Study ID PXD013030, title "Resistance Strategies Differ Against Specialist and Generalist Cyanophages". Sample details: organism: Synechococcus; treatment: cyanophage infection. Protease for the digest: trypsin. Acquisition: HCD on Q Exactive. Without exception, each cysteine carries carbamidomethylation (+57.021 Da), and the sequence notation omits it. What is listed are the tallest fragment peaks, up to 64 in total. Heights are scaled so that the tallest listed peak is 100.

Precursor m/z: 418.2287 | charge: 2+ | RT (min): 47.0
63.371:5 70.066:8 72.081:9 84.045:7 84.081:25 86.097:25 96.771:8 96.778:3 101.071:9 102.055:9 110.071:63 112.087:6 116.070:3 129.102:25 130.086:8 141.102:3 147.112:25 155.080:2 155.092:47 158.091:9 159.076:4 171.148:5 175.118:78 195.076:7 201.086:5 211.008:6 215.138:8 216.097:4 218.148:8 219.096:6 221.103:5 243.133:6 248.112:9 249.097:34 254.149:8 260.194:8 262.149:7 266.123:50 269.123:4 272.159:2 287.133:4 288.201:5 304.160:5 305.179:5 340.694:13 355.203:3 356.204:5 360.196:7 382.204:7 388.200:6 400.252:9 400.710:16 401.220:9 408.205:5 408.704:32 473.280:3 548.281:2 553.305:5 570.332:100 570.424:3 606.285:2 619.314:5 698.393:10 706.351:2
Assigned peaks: 175.118 y1 +R; 360.196 y4 +GGA; 473.280 y5 +L; 570.332 y6 +P; 698.393 y7 +Q; 266.123 b2 +HQ; 158.091 y1-17; 553.305 y6-17; 248.112 b2-18; 249.097 b2-17; 70.066 P immonium; 84.045 Q-17 immonium; 86.097 L/I immonium; 101.071 Q immonium; 110.071 H immonium; 112.087 R-17 immonium
Ranking:
  HQPLGGAR, probability 0.99
Modified residues: none
Elemental formula: C35H58N14O10
Intensity explained: 51%
Cleavages seen: 5 of 7
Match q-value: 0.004
Observed mass: 834.443 Da